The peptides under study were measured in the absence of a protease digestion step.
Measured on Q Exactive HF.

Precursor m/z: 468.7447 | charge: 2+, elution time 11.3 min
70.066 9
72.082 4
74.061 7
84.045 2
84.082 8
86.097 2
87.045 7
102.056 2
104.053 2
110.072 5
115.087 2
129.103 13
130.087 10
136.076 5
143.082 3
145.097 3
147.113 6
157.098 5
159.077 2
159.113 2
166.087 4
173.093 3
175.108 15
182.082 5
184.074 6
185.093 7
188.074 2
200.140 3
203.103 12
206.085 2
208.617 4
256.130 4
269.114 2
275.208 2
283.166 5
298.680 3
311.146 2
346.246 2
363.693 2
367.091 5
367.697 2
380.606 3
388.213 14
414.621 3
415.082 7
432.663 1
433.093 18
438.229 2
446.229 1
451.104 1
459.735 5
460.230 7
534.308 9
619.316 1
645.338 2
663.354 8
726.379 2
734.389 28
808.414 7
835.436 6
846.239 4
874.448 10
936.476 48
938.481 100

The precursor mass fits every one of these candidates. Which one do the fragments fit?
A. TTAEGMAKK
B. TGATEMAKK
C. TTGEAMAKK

A. The b and y ions that match come to 9 for A, 5 for B and 7 for C.

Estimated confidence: 0.99
Fragment matches: 74.061: a1; 84.045: immonium E-H2O; 84.082: immonium K-NH3; 102.056: immonium E; 104.053: immonium M; 129.103: y1-H2O; 130.087: y1-NH3; 147.113: y1; 175.108: a2; 185.093: b2-H2O; 203.103: b2; 256.130: b3-H2O; 275.208: y2; 346.246: y3; 367.697: y7 2+; 459.735: precursor-H2O 2+; 460.230: precursor-NH3 2+; 534.308: y5; 645.338: y6-H2O; 663.354: y6; 734.389: y7; 835.436: y8